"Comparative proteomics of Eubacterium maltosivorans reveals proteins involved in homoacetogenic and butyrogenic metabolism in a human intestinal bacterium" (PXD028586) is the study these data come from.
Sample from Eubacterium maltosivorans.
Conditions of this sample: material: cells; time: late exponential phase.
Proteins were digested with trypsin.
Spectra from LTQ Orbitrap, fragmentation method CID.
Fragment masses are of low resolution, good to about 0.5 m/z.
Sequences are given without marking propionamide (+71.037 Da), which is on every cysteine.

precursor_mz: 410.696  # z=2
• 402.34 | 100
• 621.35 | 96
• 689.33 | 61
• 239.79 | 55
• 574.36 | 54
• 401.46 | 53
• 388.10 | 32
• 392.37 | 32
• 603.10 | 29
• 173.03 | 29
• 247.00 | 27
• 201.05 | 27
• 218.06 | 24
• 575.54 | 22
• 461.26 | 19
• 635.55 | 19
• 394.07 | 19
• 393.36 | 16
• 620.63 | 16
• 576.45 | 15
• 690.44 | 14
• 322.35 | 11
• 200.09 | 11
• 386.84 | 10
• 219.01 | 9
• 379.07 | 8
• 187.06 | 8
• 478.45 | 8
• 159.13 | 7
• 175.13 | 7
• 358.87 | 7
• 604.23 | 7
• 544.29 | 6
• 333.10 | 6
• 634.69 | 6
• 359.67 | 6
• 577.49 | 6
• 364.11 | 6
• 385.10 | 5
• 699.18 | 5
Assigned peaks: 200.09 y(2)-H2O; 201.05 y(2)-NH3; 218.06 y(2); 247.00 b(2); 333.10 y(3); 401.46 precursor-H2O(2+); 461.26 y(4); 574.36 y(5); 575.54 y(5) 13C; 603.10 b(5); 604.23 b(5) 13C; 689.33 y(6); 690.44 y(6) 13C
Likeliest peptide: MDIQDAK (confidence 98%)
Modified residues: none
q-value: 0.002
Protein: Electron transfer flavoprotein subunit alpha/FixB family protein (CPZ25_015220, A0A4P9CCM2)
Residues whose order the peaks leave open: A6-K7